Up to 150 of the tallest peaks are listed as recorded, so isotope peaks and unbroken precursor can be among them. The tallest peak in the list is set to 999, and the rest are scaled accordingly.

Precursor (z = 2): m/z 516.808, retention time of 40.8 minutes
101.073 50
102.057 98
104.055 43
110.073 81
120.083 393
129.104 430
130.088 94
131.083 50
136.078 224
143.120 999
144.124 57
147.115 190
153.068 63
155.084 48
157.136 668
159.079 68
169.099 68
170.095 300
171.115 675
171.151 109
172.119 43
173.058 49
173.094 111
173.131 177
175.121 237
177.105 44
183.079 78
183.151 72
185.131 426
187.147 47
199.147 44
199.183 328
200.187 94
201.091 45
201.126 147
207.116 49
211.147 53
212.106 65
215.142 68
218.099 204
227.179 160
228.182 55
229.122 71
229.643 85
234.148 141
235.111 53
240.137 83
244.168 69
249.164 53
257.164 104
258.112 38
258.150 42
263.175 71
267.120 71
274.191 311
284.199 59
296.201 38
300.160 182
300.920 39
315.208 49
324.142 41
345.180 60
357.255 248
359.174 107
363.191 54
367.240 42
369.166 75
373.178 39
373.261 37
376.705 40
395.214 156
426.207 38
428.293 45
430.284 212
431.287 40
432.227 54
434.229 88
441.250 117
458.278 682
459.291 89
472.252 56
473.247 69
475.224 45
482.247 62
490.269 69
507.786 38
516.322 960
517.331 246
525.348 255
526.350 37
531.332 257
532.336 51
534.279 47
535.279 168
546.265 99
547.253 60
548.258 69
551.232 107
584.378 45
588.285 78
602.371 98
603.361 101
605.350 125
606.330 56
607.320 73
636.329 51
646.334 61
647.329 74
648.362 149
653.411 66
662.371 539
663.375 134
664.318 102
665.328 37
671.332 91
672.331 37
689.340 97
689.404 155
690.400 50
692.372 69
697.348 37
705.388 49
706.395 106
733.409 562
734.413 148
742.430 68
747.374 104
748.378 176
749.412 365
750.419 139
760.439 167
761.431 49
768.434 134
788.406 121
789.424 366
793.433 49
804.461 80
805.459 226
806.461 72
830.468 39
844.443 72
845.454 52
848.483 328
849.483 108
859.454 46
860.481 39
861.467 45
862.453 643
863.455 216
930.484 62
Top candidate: AIVTLTAESK - 99%
PTMs: none
Formula: C45H81N11O16
Intensity explained: 18%
Cleavages seen: 8 of 9
Order not fixed by the main ion series: A1-I2
Matched peaks:
102.057: imm E
129.104: y1-H2O
130.088: y1-NH3
147.115: y1
157.136: a2
185.131: b2
234.148: y2
284.199: b3
345.180: y3-H2O
363.191: y3
367.240: b4-H2O
434.229: y4
535.279: y5
648.362: y6
749.412: y7
750.419: y7 isotope
830.468: y8-H2O
848.483: y8
849.483: y8 isotope

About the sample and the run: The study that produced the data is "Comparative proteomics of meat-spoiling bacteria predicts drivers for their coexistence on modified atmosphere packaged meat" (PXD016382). Conditions of this sample: material: bacterial cells; medium: meat simulation medium; time: exponential growth phase. Cleaved with trypsin. Acquisition details: instrument Q Exactive HF-X, fragmentation HCD.